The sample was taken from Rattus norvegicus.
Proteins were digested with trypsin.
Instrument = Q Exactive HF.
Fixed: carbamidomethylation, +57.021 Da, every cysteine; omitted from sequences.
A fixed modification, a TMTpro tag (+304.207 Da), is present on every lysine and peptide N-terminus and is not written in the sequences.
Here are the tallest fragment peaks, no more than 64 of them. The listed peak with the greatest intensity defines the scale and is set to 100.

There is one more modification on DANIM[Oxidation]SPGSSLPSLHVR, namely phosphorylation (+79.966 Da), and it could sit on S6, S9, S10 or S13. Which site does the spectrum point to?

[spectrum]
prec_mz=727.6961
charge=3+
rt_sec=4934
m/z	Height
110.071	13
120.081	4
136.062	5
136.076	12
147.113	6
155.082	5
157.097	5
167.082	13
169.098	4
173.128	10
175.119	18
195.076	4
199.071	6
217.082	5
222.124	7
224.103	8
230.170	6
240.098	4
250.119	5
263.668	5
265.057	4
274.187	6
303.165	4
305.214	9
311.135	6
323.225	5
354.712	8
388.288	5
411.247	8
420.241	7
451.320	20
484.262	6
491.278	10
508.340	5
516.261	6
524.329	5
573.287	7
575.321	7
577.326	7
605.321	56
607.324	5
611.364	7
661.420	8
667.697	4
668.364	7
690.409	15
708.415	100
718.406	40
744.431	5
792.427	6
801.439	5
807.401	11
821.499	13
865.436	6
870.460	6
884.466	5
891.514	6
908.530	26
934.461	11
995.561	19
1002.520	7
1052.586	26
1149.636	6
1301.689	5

Position of the modification: S6. Written out: DANIM[Oxidation]S[Phospho]PGSSLPSLHVR. There is a fit between y11++ at 575.321, y9 at 995.561 and y10 at 1052.586 and S6, and none between y11++ at 575.321, y9 at 995.561 and y10 at 1052.586 and S9. Supporting ion data: y8 at 908.530, y9 at 995.561 and y10 at 1052.586. Fit: S6, not S10. The site that agrees with y6 at 708.415, y8 at 908.530 and y10 at 1052.586 is S6 and not S13.

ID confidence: 0.99
Interpreted peaks: y1 = 175.119, y2 = 274.187, y3 = 411.247, y4 = 524.329, y5 = 611.364, y6 = 708.415, y6++ = 354.712, y7 = 821.499, y8 = 908.530, y9 = 995.561, y10 = 1052.586, y11 = 1149.636, y11++ = 575.321, b1 = 420.241, b2 = 491.278, b3 = 605.321, b4 = 718.406, b5 = 865.436, y6-H2O = 690.409, b5-CH4SO = 801.439, b6-H3PO4 = 934.461, a3 = 577.326, int. PG = 155.082, int. S[Phospho]P = 265.057, imm H = 110.071, cleaved tag = 305.214